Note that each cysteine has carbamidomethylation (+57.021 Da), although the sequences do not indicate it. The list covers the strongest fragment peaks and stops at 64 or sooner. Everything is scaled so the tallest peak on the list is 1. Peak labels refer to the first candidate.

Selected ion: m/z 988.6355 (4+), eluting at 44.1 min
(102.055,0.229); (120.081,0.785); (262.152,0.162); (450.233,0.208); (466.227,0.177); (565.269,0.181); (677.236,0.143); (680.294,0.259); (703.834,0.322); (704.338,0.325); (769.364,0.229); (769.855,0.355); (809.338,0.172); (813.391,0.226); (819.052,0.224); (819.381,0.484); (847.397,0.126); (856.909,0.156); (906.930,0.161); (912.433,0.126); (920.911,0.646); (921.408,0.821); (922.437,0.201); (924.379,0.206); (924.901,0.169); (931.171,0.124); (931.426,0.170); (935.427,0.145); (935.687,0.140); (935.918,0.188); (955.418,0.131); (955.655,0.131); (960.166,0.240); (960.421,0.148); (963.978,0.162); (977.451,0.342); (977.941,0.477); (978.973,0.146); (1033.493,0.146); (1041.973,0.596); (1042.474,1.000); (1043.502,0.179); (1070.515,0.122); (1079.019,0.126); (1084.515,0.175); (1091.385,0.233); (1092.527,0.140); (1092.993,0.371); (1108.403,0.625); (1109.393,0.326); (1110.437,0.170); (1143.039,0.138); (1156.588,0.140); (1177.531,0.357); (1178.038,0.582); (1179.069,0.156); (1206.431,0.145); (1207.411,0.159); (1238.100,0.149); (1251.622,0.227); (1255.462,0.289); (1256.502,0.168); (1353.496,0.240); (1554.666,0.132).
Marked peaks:
ion	m/z
y2	262.152
y4	450.233
y5	565.269
y6	680.294
y7	809.338
y11^2	677.236
b8	931.426
b8^2	466.227
b13^2	703.834
b14^2	769.364
b17^2	920.911
b18^2	977.451
b19^2	1041.973
b21^2	1143.039
y10-H3PO4	1108.403
y11-H3PO4	1255.462
b16-H2O^2	847.397
b22-H3PO4^2	1177.531
imm E	102.055
imm F	120.081
b13^2 iso1	704.338
b17^2 iso1	921.408
b19^2 iso1	1042.474
b22-H3PO4^2 iso1	1178.038
ID: RREPGGYDSSSTLMSSELETTS(+79.97)FFDS(+79.97)DEDDSTSR, weak, 60%; RREPGGYDSSSTLMSSELETT(+79.97)SFFDS(+79.97)DEDDSTSR, very weak, 15%; RREPGGYDSSSTLMSSELET(+79.97)TSFFDS(+79.97)DEDDSTSR, very weak, 10%
Protein: Segment polarity protein dishevelled homolog DVL-3 (DVL3, Q92997) | Residues: 167-200 | Species: Homo sapiens

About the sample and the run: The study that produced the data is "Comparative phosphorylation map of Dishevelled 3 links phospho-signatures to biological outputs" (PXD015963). Organism: Homo sapiens. Recorded for this sample: strain: HEK293T; material: cells, anti-FLAG immunoprecipitate (DVL3 gel band); genotype: FLAG-DVL3 overexpression; treatment: CK2α co-expression; extract: TiO2 phosphopeptide enrichment. The protease here was trypsin. Spectra from LTQ Orbitrap Elite, fragmentation method HCD.